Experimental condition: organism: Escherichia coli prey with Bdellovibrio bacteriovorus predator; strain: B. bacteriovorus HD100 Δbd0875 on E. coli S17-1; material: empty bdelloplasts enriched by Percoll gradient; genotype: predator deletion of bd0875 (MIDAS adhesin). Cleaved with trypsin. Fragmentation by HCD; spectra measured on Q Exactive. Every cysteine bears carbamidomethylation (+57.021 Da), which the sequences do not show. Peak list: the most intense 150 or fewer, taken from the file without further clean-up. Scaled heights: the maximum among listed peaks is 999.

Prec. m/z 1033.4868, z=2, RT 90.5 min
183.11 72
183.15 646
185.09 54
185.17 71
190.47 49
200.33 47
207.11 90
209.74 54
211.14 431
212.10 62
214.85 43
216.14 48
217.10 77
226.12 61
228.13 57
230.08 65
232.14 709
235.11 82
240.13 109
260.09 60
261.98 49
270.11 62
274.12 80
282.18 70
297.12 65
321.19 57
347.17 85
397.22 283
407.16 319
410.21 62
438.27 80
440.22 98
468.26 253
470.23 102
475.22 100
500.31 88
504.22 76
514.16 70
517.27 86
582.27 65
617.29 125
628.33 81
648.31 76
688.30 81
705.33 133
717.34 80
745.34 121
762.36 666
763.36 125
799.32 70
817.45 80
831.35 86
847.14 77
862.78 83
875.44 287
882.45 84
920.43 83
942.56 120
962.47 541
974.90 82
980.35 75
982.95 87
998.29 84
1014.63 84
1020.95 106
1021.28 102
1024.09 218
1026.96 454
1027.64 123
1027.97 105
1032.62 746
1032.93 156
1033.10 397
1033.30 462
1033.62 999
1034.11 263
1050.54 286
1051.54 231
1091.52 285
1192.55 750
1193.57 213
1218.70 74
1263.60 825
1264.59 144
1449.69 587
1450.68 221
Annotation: 232.14 = y2 +GR; 347.17 = y3 +D; 517.27 = y5 +GL; 648.31 = y6 +M; 705.33 = y7 +G; 762.36 = y8 +G; 875.44 = y9 +I; 962.47 = y10 +S; 1091.52 = y11 +E; 1192.55 = y12 +T; 1263.60 = y13 +A; 1449.69 = y14 +W; 235.11 = b2 +FS; 407.16 = b4 +GD; 504.22 = b5 +P; 617.29 = b6 +I; 688.30 = y7-NH3; 745.34 = y8-NH3; 217.10 = b2-H2O; 274.12 = b3-H2O; 207.11 = a2; 183.15 = int PI-CO; 211.14 = int PI; 228.13 = int IGG; 260.09 = int SGD; 270.11 = int GDP; 397.22 = int PIW; 468.26 = int PIWA; 763.36 = y8 13C; 1264.59 = y13 13C
Possible peptides:
1. FSGDPIWATESIGGMGLDGR (confidence 0.99)
PTMs: none; Calculated monoisotopic mass: 2064.9575 Da; Precursor error: +0.8 ppm; Matched intensity: 50%; Backbone bonds with an ion: 15 of 19; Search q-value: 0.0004; Precursor neutral mass: 2064.959 Da; Order not fixed by the main ion series: F1-S2, G3-D4, G16-L17, G19-R20